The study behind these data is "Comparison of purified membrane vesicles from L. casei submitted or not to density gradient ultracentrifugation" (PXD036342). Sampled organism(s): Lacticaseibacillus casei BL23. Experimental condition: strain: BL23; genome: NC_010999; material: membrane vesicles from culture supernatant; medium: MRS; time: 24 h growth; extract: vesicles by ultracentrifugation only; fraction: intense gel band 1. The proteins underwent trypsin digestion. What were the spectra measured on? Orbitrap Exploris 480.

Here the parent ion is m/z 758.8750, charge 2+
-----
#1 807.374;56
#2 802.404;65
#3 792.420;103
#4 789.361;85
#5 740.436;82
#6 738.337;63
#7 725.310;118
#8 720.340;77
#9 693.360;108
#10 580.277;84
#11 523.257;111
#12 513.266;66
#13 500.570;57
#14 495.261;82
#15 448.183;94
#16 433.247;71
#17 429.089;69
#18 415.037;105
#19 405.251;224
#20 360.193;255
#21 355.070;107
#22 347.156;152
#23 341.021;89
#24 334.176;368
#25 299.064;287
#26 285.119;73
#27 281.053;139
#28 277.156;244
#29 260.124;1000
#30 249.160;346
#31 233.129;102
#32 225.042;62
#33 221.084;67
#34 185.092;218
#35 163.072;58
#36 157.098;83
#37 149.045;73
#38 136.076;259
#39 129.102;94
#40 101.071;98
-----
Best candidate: YLGVPYVYGGTSPSG - 99%
Mods: none
Theoretical neutral mass: 1515.7246 Da
Mass error: +7.2 ppm
Protein match: NlpC/P60 family protein (BGL52_09555, A0AAN1EZG2)
Protein's organism: Lacticaseibacillus casei
Observed mass: 1515.735 Da
Order taken from the database: Y1-L2, P5-Y6, Y8-T11, S14-G15
Fragment assignments:
129.102	int GV-CO
136.076	imm(Y)
157.098	int GV
163.072	y2
185.092	int SP
249.160	a2
260.124	y3
277.156	b2
334.176	b3
347.156	y4
360.193	int VPY
405.251	a4
433.247	b4
523.257	int PYVY
580.277	int PYVYG
693.360	b6
725.310	y8
792.420	b7